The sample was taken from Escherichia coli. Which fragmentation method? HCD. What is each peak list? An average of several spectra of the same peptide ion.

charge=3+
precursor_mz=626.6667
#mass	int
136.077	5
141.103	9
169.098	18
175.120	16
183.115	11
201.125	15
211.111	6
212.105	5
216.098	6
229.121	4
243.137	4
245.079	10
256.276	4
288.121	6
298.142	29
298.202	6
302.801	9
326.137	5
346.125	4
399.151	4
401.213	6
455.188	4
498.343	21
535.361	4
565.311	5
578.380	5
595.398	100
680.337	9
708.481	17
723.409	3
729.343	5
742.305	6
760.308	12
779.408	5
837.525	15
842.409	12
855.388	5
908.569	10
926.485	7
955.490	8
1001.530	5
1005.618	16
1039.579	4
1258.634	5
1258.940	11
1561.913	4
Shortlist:
  EVDETADLPAELPPLLR: very strong
Modified residues: none; Chemical formula: C83H136N20O29; Protein's organism: Escherichia coli; Order taken from the database: E1-V2, D3-D7, P14-L16
Peak annotations: 141.103 [internal PA-CO], 169.098 [internal PA], 175.120 [y1], 201.125 [a2], 211.111 [b2-H2O], 229.121 [b2], 243.137 [internal EL], 245.079 [internal DE], 288.121 [internal TAD], 298.142 [internal PAE], 298.202 [y5^2], 326.137 [b3-H2O], 346.125 [internal DET], 401.213 [internal TADL], 455.188 [b4-H2O], 498.343 [y4], 578.380 [y5-NH3], 595.398 [y5], 708.481 [y6], 742.305 [b7-H2O], 760.308 [b7], 837.525 [y7], 855.388 [b8-H2O], 908.569 [y8], 1005.618 [y9]